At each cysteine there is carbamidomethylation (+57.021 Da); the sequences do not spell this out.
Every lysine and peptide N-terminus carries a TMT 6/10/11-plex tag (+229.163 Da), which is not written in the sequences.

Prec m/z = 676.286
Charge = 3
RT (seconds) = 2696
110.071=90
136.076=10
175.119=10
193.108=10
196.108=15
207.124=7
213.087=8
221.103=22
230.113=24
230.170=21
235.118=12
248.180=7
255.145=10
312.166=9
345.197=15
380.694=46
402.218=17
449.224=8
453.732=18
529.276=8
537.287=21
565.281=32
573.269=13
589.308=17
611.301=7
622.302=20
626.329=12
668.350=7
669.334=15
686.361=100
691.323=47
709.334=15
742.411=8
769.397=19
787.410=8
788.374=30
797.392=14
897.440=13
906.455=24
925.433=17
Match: DGYGS(+79.97)PHHT(+79.97)PPYGPR
Assignment confidence: 99%
Molecular formula: C81[13C]4H122N23[15N]O30P2; Monoisotopic mass: 2025.8338 Da; Intensity explained: 70%; Backbone bonds with an ion: 7 of 14; From protein: M-phase-specific PLK1-interacting protein (MPLKIP, Q8TAP9); Location: 43-57; Observed mass: 2025.836 Da; Order not shown by the fragments: S5-T9, P11-P14
Identified fragments: 686.361 y6, 110.071 Imm-H, 691.323 b5-H3PO4, 565.281 b3, 788.374 b6-H3PO4, 906.455 y8-H3PO4, 230.170 tag ion, 537.287 a3, 622.302 b4, 769.397 y7-H3PO4, 453.732 y8-H3PO4++, 589.308 y5, 925.433 b7-H3PO4, 402.218 b2, 669.334 y6-NH3, 345.197 b1, 235.118 int. PH, 136.076 Imm-Y, 175.119 y1, 255.145 y2-NH3, 312.166 y3-NH3, 207.124 int. PH-CO

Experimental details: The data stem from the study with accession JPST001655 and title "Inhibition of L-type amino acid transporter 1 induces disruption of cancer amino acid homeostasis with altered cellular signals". Biological source: Homo sapiens. Sample conditions: material: biliary tract cancer cells; strain: KKU-100; time: 30 min; extract: Fe(III)-IMAC phosphopeptide enrichment. Digestion was done with trypsin. What were the spectra measured on? Q Exactive.